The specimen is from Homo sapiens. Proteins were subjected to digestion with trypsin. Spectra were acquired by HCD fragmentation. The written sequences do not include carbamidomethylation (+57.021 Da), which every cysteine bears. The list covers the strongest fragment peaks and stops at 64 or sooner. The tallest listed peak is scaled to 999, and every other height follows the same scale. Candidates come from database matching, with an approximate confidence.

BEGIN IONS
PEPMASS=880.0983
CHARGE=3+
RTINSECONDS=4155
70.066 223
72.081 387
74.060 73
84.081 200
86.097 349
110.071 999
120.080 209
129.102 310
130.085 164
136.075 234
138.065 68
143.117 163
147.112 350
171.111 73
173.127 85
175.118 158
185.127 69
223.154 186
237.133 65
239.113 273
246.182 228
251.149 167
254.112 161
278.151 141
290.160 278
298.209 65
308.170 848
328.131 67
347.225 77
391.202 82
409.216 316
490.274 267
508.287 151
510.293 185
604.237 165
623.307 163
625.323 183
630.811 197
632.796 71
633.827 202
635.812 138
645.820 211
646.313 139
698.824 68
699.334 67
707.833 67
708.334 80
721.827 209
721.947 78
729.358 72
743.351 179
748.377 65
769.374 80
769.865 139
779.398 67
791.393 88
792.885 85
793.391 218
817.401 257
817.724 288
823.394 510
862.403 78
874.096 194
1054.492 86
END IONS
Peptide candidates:
1. AVHTVDFTADKYHVVSGADDYTVK (99%)
Calculated mass: 2637.2711 Da; Mass error: +0.7 ppm; Intensity explained: 63%; Bond coverage: 14 of 23; Protein's organism: Homo sapiens; Neutral mass: 2637.273 Da; Residues whose order the peaks leave open: A1-V2, F7-D10, K11-Y12, V15-D19
Fragment assignments:
* 72.081 = imm. V
* 74.060 = y1++
* 84.081 = imm. K-NH3
* 110.071 = imm. H
* 120.080 = imm. F
* 129.102 = y1-H2O
* 130.085 = y1-NH3
* 136.075 = imm. Y
* 143.117 = a2
* 147.112 = y1
* 171.111 = b2
* 237.133 = internal-VH
* 239.113 = internal-HT
* 246.182 = y2
* 290.160 = b3-H2O
* 308.170 = b3
* 347.225 = y3
* 391.202 = b4-H2O
* 409.216 = b4
* 490.274 = b5-H2O
* 508.287 = b5
* 510.293 = y4
* 623.307 = b6
* 625.323 = y5
* 645.820 = y12++
* 743.351 = b13++
* 791.393 = y14++
* 792.885 = b14++
* 823.394 = y22+++
* 874.096 = precursor-H2O+++
* 1054.492 = y10